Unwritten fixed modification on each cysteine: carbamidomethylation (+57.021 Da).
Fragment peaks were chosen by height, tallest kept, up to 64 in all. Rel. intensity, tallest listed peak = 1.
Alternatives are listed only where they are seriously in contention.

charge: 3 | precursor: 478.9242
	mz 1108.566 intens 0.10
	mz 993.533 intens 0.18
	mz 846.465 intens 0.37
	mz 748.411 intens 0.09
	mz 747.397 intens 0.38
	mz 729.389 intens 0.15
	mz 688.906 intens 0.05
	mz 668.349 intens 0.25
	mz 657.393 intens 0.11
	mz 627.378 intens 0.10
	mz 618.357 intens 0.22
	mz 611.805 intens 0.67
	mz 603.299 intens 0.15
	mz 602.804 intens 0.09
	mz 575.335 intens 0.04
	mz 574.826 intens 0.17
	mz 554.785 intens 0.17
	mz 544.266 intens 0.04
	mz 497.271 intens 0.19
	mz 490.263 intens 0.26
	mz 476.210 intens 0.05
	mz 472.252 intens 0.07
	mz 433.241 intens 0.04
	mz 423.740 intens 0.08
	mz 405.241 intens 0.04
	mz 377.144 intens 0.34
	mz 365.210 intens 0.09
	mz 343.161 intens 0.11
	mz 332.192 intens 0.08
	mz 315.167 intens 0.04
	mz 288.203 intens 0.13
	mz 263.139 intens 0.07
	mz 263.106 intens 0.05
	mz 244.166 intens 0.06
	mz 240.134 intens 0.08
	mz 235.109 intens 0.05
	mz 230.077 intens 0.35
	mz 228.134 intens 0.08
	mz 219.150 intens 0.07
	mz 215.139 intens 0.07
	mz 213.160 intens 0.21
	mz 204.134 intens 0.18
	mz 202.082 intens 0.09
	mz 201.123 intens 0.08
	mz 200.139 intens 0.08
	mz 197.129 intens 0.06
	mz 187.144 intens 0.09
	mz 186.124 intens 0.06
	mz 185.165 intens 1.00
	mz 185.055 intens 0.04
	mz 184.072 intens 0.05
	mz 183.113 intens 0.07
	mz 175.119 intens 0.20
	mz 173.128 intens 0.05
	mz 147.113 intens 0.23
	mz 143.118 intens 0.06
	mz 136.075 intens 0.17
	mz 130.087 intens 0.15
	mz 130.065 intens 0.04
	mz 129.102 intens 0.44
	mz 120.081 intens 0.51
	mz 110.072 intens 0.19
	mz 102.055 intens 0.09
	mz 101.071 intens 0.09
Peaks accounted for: 101.071 -> imm(Q) | 102.055 -> imm(E) | 120.081 -> imm(F) | 129.102 -> y1-18 | 130.087 -> y1-17 | 147.113 -> y1 | 185.165 -> a2 | 186.124 -> y2-18 | 200.139 -> internal IN-28 | 202.082 -> internal ND-28 | 204.134 -> y2 | 213.160 -> b2 | 228.134 -> internal IN | 230.077 -> internal ND | 315.167 -> y3-17 | 332.192 -> y3 | 343.161 -> internal IND | 377.144 -> internal NDF | 423.740 -> y8(2+) | 433.241 -> y4 | 472.252 -> y5-18 | 476.210 -> internal NDFV | 490.263 -> y5 | 497.271 -> y9(2+) | 554.785 -> y10(2+) | 602.804 -> y11-18(2+) | 603.299 -> y11-17(2+) | 611.805 -> y11(2+) | 618.357 -> y6 | 668.349 -> y12(2+) | 729.389 -> y7-18 | 747.397 -> y7 | 846.465 -> y8 | 993.533 -> y9 | 1108.566 -> y10
Leading candidate: VINDFVEKGTQGK
Chance of being right: 99%
Modified residues: none | Monoisotopic mass: 1433.7514 Da | Share of listed intensity explained: 76% | Backbone bonds with an ion: 12 of 12 | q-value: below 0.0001 | Precursor neutral mass: 1433.751 Da | Residues the ladder does not order: none

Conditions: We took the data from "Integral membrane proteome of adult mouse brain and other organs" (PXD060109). The biological material was derived from Mus musculus. Sample details: genotype: wild type; material: lung; extract: integral membrane fraction (carbonate-extracted); time: adult. The peptides result from digestion with trypsin.